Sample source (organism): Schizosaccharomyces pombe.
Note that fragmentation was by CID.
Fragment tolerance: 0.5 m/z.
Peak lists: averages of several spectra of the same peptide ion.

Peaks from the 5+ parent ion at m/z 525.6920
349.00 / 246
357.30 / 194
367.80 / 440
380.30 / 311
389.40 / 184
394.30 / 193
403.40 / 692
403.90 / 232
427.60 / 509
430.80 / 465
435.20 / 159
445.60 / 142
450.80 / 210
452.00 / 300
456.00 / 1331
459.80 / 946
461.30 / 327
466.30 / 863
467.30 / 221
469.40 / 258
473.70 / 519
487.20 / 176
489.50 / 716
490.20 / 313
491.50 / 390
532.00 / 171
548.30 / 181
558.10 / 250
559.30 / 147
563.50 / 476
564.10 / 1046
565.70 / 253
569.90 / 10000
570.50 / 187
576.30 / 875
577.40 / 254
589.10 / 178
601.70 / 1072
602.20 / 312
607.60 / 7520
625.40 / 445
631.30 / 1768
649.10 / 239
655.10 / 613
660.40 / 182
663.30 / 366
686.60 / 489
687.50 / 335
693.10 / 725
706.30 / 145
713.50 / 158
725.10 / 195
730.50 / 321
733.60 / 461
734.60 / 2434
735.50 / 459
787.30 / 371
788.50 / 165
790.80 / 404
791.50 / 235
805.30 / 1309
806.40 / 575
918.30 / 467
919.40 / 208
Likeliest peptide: VHVVLDAALIQHNGLLAFHPSSSAK
Match probability: 0.99
Molecular formula: C119H190N34O33 | Monoisotopic mass: 2623.4235 Da | Matched intensity: 58% | Source protein: Putative proline--tRNA ligase C19C7.06 (prs1, O60155) | Taxon: Schizosaccharomyces pombe | Stretches of unproven order: V1-D6, I10-L16, A17-H19, P20-K25
Labelled peaks:
- 576.30: y6
- 466.30: y9^2
- 569.90: y16^3
- 631.30: y18^3
- 663.30: b6
- 805.30: b8
- 459.80: b9^2
- 607.60: y17^3 or y12^2
- 734.60: b14^2 or b7
- 577.40: y6 isotope
- 806.40: b8 isotope